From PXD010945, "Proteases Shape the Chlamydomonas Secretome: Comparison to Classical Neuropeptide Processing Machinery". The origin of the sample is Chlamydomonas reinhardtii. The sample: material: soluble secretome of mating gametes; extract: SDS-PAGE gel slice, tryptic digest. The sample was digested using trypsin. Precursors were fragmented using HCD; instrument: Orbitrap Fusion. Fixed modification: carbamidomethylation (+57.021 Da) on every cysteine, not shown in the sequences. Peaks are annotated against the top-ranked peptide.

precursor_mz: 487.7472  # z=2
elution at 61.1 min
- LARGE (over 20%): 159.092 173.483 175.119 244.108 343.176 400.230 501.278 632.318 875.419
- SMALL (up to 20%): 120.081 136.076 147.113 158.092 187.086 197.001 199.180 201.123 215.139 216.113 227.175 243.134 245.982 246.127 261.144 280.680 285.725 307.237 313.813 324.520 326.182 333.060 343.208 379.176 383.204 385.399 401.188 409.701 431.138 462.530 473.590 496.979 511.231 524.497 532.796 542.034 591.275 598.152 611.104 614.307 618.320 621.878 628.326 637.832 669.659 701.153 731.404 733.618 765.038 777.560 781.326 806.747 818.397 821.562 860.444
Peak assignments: 175.119 [y1]; 343.208 [y3]; 400.230 [y4]; 501.278 [y5]; 632.318 [y6]; 818.397 [y7]; 409.701 [y7^2]; 875.419 [y8]; 343.176 [b3]; 158.092 [y1-NH3]; 326.182 [y3-NH3]; 383.204 [y4-NH3]; 614.307 [y6-H2O]; 401.188 [y7-NH3^2]; 216.113 [GW-CO internal]; 244.108 [GW internal]; 159.092 [immonium W]
Candidates, best first:
1) VGWMTGPAR	confident
Molecular formula: C43H67N13O11S
Theoretical neutral mass: 973.4804 Da
Precursor error: -0.5 ppm
Cleavages seen: 7 of 8
Protein match: Aminotransferase class I/classII large domain-containing protein (CHLRE_01g034050v5, A0A2K3E6X1)
Location: 256-264
Protein's organism: Chlamydomonas reinhardtii